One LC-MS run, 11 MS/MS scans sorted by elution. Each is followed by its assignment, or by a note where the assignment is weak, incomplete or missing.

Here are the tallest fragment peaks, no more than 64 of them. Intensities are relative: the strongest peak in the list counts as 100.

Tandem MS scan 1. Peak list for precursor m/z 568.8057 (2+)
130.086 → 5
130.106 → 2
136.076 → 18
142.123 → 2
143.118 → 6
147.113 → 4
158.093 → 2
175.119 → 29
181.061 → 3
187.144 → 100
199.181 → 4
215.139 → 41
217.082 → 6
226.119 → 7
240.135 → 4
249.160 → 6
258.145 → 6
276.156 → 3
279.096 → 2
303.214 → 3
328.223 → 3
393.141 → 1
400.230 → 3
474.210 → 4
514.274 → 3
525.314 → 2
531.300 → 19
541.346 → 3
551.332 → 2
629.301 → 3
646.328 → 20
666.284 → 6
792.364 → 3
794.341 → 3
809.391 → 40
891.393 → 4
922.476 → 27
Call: TLIYGD[+57.0215]NKR (prob. 70%)
Annotated peaks: 136.076 = immonium Y, 158.093 = y1-NH3, 175.119 = y1, 187.144 = a2, 215.139 = b2, 303.214 = y2, 328.223 = b3, 393.141 = internal YGD[+57.0215], 400.230 = y3-NH3, 629.301 = y5-NH3, 646.328 = y5, 792.364 = y6-NH3, 809.391 = y6, 922.476 = y7

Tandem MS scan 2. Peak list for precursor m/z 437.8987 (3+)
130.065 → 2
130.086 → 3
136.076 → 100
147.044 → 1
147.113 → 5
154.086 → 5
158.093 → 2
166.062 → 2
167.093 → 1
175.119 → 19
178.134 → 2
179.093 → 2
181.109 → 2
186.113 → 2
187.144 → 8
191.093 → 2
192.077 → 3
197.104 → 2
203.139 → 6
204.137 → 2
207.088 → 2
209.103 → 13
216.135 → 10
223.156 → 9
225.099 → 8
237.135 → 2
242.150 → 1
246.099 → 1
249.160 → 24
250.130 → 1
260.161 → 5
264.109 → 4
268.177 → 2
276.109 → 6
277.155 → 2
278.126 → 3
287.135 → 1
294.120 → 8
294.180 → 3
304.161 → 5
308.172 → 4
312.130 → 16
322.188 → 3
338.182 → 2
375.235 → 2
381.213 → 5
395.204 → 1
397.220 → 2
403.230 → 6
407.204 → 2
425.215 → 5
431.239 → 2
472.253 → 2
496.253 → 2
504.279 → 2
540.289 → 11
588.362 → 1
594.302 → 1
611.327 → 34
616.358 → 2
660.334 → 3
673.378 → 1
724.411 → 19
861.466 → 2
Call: YLSSHIAHVER (prob. 99%)
PTMs: none | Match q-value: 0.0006
Annotated peaks: 136.076 = immonium Y, 158.093 = y1-NH3, 175.119 = y1, 181.109 = internal AH-CO, 197.104 = internal SH-CO, 207.088 = internal SH-H2O, 209.103 = internal AH, 225.099 = internal SH, 237.135 = internal HV, 249.160 = a2, 277.155 = b2, 287.135 = y2-NH3, 294.120 = internal SSH-H2O, 304.161 = y2, 308.172 = internal AHV, 312.130 = internal SSH, 322.188 = internal HIA, 338.182 = internal SHI, 403.230 = y3, 425.215 = internal LSSH, 431.239 = y7++, 540.289 = y4, 594.302 = y5-NH3, 611.327 = y5, 724.411 = y6, 861.466 = y7

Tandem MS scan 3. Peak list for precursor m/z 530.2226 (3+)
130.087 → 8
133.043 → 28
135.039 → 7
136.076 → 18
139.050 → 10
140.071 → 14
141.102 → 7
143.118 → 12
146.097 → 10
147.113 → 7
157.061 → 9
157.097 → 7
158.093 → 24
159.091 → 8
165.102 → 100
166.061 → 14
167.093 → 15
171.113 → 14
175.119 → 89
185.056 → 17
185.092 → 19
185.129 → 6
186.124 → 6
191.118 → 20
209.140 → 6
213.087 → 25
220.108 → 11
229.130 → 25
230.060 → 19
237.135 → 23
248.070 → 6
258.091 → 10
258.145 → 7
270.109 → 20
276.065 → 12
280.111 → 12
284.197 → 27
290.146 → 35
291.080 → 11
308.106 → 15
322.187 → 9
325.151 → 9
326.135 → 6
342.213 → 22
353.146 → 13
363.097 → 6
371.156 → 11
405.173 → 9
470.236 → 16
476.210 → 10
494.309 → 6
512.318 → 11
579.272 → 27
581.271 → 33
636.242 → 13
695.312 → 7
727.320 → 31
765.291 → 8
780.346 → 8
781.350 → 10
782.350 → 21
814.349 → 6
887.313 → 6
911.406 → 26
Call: FC[+57.0215]PDGTPSPC[+57.0215]H[+57.0215]EK (prob. 40%)
Annotated peaks: 130.087 = y1-NH3, 133.043 = immonium C(cam), 147.113 = y1, 258.145 = y2-H2O, 280.111 = a2, 308.106 = b2, 470.236 = y3, 727.320 = y5, 814.349 = y6, 911.406 = y7

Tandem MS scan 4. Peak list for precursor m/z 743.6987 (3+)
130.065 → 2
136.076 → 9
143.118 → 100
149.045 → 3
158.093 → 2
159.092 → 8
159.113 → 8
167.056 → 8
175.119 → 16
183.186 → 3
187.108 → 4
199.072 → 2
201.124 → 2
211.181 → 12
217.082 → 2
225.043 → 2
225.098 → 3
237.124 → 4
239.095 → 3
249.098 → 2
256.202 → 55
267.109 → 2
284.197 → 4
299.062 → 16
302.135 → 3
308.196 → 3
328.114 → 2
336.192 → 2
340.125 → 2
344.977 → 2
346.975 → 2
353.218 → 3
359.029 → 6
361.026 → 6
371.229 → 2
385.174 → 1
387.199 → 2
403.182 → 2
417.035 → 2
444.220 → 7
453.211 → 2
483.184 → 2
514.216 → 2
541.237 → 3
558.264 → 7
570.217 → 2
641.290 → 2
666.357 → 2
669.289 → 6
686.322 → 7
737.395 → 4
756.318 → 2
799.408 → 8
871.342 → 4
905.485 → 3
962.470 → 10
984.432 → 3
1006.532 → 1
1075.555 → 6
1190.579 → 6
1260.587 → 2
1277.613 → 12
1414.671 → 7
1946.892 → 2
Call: [+57.0215]-LISVDTEHSDIYLQNGPDR (prob. 75%)
Annotated peaks: 136.076 = immonium Y, 143.118 = a1, 158.093 = y1-NH3, 159.113 = internal SV-CO, 175.119 = y1, 187.108 = internal SV, 199.072 = internal DT-H2O, 201.124 = internal IS, 217.082 = internal DT, 225.098 = internal HS, 249.098 = internal EH-H2O, 256.202 = a2, 267.109 = internal EH, 284.197 = b2, 302.135 = internal SVD, 340.125 = internal HSD, 353.218 = b3-H2O, 371.229 = b3, 387.199 = y3, 403.182 = internal SVDT, 444.220 = y4, 453.211 = internal HSDI, 483.184 = internal DTEH, 541.237 = y5-NH3, 558.264 = y5, 686.322 = y6, 799.408 = y7, 962.470 = y8, 1075.555 = y9, 1190.579 = y10, 1260.587 = y11-NH3, 1277.613 = y11, 1414.671 = y12

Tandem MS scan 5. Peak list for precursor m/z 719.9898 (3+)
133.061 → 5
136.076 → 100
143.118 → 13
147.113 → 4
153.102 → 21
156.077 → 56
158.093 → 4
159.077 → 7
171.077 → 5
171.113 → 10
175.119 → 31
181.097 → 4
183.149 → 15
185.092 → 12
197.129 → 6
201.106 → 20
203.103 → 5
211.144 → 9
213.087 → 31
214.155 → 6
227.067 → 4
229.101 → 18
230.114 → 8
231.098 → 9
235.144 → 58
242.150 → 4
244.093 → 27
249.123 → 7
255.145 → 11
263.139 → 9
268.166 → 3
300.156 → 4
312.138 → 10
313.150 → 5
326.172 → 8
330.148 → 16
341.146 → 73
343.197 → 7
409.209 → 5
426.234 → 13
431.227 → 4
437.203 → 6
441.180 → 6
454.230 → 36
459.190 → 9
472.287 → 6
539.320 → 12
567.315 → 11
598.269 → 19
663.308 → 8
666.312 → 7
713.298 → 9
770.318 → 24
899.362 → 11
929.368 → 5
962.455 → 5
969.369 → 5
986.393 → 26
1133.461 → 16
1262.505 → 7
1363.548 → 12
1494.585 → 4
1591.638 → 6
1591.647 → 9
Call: LPDQLPMTEFSEGDNH[+57.0215]DR (prob. 70%)
Annotated peaks: 158.093 = y1-NH3, 175.119 = y1, 183.149 = a2, 211.144 = b2, 312.138 = internal PMT-H2O, 326.172 = b3, 330.148 = internal PMT, 341.146 = internal PDQ, 426.234 = a4, 437.203 = b4-NH3, 441.180 = y7-H2O++, 454.230 = b4, 459.190 = internal PMTE, 539.320 = a5, 567.315 = b5, 598.269 = y4, 713.298 = y5, 770.318 = y6, 899.362 = y7, 969.369 = y8-NH3, 986.393 = y8, 1133.461 = y9, 1262.505 = y10, 1363.548 = y11, 1494.585 = y12, 1591.647 = y13

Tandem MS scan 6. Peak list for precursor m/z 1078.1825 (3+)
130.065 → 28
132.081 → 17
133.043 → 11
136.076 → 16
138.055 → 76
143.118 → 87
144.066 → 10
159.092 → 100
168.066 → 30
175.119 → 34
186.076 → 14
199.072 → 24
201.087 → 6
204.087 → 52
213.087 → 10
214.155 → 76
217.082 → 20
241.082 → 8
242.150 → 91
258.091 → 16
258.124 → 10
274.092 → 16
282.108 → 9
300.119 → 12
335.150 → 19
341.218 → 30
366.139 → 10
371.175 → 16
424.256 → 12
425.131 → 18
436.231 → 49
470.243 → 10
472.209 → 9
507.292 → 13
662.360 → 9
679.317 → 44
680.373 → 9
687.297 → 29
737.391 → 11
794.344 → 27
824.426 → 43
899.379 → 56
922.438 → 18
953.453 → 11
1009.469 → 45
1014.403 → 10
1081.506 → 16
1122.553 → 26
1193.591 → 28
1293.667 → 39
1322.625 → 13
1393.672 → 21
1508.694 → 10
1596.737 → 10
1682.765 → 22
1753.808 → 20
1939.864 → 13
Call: [+57.0215]-LAVTTHGSPC[+57.0215]LVWASSDAEALSKDQDFNR (prob. 75%)
Annotated peaks: 133.043 = immonium C(cam), 143.118 = a1, 159.092 = immonium W, 175.119 = y1, 201.087 = internal AE, 214.155 = a2, 242.150 = b2, 258.091 = internal PC[+57.0215], 258.124 = internal WA, 341.218 = b3, 371.175 = internal PC[+57.0215]L, 424.256 = b4-H2O, 436.231 = y3, 470.243 = internal PC[+57.0215]LV, 662.360 = b6-H2O, 679.317 = y5, 680.373 = b6, 737.391 = b7, 794.344 = y6, 824.426 = b8, 922.438 = y7, 1009.469 = y8, 1081.506 = b10, 1122.553 = y9, 1193.591 = y10, 1293.667 = b12, 1322.625 = y11, 1393.672 = y12, 1508.694 = y13, 1682.765 = y15, 1753.808 = y16, 1939.864 = y17

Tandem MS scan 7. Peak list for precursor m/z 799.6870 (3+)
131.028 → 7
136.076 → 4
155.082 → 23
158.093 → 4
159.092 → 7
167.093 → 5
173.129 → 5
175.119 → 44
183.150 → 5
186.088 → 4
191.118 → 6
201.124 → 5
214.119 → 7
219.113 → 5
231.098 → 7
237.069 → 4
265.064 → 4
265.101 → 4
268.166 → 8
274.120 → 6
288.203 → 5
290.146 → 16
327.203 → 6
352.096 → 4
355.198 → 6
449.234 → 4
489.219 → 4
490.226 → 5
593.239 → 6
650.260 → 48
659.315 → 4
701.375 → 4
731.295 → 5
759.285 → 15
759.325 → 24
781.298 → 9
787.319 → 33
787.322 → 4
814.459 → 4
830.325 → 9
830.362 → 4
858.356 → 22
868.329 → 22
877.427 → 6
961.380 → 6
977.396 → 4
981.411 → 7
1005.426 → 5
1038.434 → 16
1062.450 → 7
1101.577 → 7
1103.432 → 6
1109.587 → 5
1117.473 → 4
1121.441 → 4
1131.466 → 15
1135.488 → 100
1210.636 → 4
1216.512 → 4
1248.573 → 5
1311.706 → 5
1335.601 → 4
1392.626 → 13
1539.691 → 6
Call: M[+15.9949]YS[-18.0106]VNGHAFGSLPGLSMC[+57.0215]AEDR (prob. 85%)
PTMs: oxidation on M1, dehydration on S3 and carbamidomethylation on C18 | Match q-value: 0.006
Annotated peaks: 136.076 = immonium Y, 155.082 = internal PG, 158.093 = y1-NH3, 173.129 = internal SL-CO, 175.119 = y1, 191.118 = internal AF-CO, 201.124 = internal SL, 214.119 = internal VN, 219.113 = internal AF, 268.166 = internal LPG, 290.146 = y2, 355.198 = internal GSLP, 490.226 = y4, 593.239 = b5, 650.260 = b6, 759.325 = a7, 781.298 = y6, 787.319 = b7, 830.362 = a8, 858.356 = b8, 868.329 = y7, 981.411 = y8, 1005.426 = b9, 1038.434 = y9, 1062.450 = b10, 1117.473 = y10-H2O, 1131.466 = b11-H2O, 1135.488 = y10, 1248.573 = y11, 1335.601 = y12, 1392.626 = y13, 1539.691 = y14

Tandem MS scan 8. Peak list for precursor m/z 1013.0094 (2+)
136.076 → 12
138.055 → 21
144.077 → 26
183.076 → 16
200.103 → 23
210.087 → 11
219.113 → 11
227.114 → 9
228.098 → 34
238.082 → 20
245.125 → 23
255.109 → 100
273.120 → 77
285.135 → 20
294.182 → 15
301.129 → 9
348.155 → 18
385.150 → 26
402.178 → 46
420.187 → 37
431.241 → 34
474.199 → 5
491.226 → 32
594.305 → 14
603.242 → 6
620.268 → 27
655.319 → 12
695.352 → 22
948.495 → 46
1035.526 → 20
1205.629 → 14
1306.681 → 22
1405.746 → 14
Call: [+57.0215]-NTFAEVTGLSPGVTYHFK (prob. 70%)
Annotated peaks: 136.076 = immonium Y, 144.077 = a1, 219.113 = internal FA, 245.125 = a2, 255.109 = b2-H2O, 273.120 = b2, 285.135 = internal HF, 294.182 = y2, 301.129 = internal YH, 348.155 = internal FAE, 402.178 = b3-H2O, 420.187 = b3, 431.241 = y3, 474.199 = b4-NH3, 491.226 = b4, 594.305 = y4, 603.242 = b5-NH3, 620.268 = b5, 655.319 = internal PGVTYH, 695.352 = y5, 948.495 = y8, 1035.526 = y9, 1205.629 = y11, 1306.681 = y12, 1405.746 = y13

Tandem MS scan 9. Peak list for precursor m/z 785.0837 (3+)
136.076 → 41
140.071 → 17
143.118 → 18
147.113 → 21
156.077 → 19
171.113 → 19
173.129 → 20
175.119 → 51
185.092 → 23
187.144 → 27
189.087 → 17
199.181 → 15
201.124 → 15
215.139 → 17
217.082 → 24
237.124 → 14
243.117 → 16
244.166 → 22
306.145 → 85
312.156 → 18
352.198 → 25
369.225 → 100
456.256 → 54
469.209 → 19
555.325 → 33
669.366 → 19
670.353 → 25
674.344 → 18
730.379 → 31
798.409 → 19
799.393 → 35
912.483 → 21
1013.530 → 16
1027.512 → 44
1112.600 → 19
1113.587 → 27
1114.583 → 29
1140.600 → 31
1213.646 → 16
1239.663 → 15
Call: DTLTSRPAQGIVTTLEN[+0.9840]VSPPR (prob. 95%)
PTMs: deamidation on N17 | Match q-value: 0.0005
Annotated peaks: 143.118 = internal GI-CO, 171.113 = internal GI, 173.129 = internal VT-CO, 175.119 = y1, 185.092 = internal SP, 187.144 = internal TL-CO, 189.087 = a2, 201.124 = internal VT, 215.139 = internal TL, 217.082 = b2, 312.156 = b3-H2O, 352.198 = y3-NH3, 369.225 = y3, 456.256 = y4, 555.325 = y5, 670.353 = y6, 674.344 = b6, 799.393 = y7, 912.483 = y8, 1013.530 = y9, 1027.512 = b10, 1112.600 = a11, 1114.583 = y10, 1140.600 = b11, 1213.646 = y11, 1239.663 = b12

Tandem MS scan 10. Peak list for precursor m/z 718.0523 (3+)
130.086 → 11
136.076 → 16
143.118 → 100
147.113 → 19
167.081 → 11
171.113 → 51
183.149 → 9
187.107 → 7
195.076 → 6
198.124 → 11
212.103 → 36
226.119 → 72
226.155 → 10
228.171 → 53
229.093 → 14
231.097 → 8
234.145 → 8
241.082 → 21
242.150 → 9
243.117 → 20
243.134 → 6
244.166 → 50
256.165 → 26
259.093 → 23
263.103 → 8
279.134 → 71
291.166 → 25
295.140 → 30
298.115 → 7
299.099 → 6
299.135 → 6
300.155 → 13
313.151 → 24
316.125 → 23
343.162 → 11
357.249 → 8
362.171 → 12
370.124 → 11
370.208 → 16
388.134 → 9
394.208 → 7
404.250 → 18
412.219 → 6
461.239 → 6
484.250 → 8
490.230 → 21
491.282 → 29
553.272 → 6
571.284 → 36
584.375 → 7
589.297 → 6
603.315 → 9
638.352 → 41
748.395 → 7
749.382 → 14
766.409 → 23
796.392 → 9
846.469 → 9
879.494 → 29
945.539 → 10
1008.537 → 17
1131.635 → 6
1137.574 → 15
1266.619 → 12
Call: [+57.0215]-VVNNSPQPQSVVFDVQIPK (prob. 75%)
Annotated peaks: 130.086 = y1-NH3, 147.113 = y1, 226.155 = y2-H2O, 228.171 = a2, 244.166 = y2, 256.165 = b2, 295.140 = internal SPQ-H2O, 298.115 = internal NNS-H2O, 299.135 = internal NSP, 313.151 = internal SPQ, 316.125 = internal NNS, 343.162 = internal DVQ, 357.249 = y3, 362.171 = internal VFD, 370.208 = b3, 412.219 = internal PQSV, 461.239 = internal VVFD, 484.250 = b4, 490.230 = internal FDVQ, 553.272 = b5-H2O, 571.284 = b5, 584.375 = y5, 796.392 = b7, 846.469 = y7, 945.539 = y8, 1131.635 = y10

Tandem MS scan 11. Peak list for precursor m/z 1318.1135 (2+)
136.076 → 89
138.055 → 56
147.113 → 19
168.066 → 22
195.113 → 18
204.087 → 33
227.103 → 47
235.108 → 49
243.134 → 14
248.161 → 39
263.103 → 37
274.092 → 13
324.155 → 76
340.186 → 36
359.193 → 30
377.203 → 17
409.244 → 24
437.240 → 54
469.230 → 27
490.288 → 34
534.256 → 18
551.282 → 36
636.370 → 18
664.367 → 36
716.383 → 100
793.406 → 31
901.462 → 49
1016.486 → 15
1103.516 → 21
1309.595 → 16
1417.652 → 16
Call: DFYPPEINIEWQSN[+0.9840]GQPELETK (prob. 90%)
PTMs: deamidation on N14 | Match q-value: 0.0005
Annotated peaks: 136.076 = immonium Y, 147.113 = y1, 195.113 = internal PP, 227.103 = internal PE, 235.108 = a2, 243.134 = internal EI, 248.161 = y2, 263.103 = b2, 324.155 = internal PPE, 340.186 = internal PEI, 359.193 = y3-H2O, 377.203 = y3, 437.240 = internal PPEI, 469.230 = internal PELE, 490.288 = y4, 551.282 = internal PPEIN, 664.367 = internal PPEINI, 716.383 = y6, 901.462 = y8, 1016.486 = y9, 1103.516 = y10, 1309.595 = precursor-NH3++, 1417.652 = y12

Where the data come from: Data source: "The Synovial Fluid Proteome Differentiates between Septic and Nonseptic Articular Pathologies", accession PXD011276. This sample is of Equus caballus origin. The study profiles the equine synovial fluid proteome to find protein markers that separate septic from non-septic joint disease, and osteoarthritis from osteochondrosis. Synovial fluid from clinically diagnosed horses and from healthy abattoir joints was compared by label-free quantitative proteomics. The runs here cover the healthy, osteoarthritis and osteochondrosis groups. Synovial fluid treated with hyaluronidase, low-abundance proteins enriched with ProteoMiner beads, on-bead trypsin digestion with RapiGest; nano-LC C18 2 h gradient, Q Exactive HF positive DDA top12 HCD; Progenesis QI label-free quantification. Sample details: material: synovial fluid; health: osteochondrosis; extract: ProteoMiner low-abundance protein enrichment, on-bead tryptic digest. Proteolytic enzyme: trypsin.